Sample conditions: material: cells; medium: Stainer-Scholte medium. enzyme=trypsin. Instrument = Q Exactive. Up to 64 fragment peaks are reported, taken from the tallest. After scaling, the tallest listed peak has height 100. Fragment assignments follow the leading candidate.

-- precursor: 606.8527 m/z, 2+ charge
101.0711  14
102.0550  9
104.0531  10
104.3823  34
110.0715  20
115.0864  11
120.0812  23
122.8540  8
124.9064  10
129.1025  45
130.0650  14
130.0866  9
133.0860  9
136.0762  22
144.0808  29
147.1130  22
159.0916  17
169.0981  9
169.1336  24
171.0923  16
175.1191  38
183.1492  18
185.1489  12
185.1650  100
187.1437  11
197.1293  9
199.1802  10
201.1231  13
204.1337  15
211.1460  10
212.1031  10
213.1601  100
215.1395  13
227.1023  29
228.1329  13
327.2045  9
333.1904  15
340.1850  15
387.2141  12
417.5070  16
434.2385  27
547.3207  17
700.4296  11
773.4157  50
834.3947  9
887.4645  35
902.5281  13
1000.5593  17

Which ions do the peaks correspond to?
185.1650 (a2), 213.1601 (b2), 773.4157 (y6), 129.1025 (y1-H2O), 887.4645 (y7), 227.1023 (internal-PE), 434.2385 (y3), 147.1130 (y1), 547.3207 (y4), 159.0916 (imm W), 1000.5593 (y8), 340.1850 (internal-PEI), 333.1904 (y2), 228.1329 (internal-IN), 215.1395 (internal-IT), 387.2141 (y6^2+), 187.1437 (internal-IT-CO), 212.1031 (internal-NP), 102.0550 (imm E), 130.0866 (y1-NH3), 197.1293 (internal-IT-H2O)

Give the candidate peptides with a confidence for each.
VLINPEITWK - 99%